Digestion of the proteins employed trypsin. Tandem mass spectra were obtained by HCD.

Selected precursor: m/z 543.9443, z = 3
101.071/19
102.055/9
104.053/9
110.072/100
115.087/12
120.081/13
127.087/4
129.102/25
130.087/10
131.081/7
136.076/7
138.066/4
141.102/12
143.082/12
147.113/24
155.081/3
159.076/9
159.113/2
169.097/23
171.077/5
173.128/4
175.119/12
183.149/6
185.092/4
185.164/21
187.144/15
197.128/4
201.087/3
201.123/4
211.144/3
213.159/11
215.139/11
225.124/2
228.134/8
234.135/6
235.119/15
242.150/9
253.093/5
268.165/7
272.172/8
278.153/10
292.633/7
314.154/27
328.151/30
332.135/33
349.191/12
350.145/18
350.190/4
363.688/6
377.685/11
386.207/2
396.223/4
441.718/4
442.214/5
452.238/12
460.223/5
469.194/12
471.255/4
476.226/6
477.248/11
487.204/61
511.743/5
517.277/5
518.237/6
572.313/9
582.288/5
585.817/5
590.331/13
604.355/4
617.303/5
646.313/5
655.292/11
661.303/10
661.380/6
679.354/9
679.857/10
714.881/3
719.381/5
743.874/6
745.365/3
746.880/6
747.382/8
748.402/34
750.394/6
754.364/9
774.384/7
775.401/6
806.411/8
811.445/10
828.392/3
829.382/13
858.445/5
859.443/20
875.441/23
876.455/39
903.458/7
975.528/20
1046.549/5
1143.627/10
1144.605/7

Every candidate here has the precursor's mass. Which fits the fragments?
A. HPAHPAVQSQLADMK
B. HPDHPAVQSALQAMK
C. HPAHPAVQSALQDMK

Choice B (HPDHPAVQSALQAMK). In terms of matched b and y ions, the counts are 4 for A, 20 for B and 4 for C.

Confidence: near certain
Fragment annotation: 110.072 = Imm-H, 487.204 = b4, 876.455 = y8, 748.402 = y7, 332.135 = b3-H2O, 328.151 = b6++, 129.102 = y1-H2O, 147.113 = y1, 169.097 = int. PA, 975.528 = y9, 859.443 = y8-NH3, 101.071 = Imm-Q, 350.145 = b3, 235.119 = b2, 590.331 = y5, 141.102 = int. PA-CO, 349.191 = y3, 469.194 = b4-H2O, 377.685 = b7++, 655.292 = b6, 477.248 = y4, 1143.627 = y11, 130.087 = y1-NH3, 278.153 = y2, 754.364 = b7, 104.053 = Imm-M, 159.076 = int. SA, 242.150 = int. LQ, 572.313 = y11++, 747.382 = y14++ M+1, 228.134 = int. VQ, 268.165 = int. PAV, 131.081 = int. SA-CO, 292.633 = b5++, 746.880 = y14++, 518.237 = int. PDHPA, 476.226 = b9-H2O++, 617.303 = int. PDHPAV, 253.093 = int. DH, 460.223 = y4-NH3, 858.445 = y8-H2O, 511.743 = b10-H2O++, 396.223 = int. PAVQ, 441.718 = b8++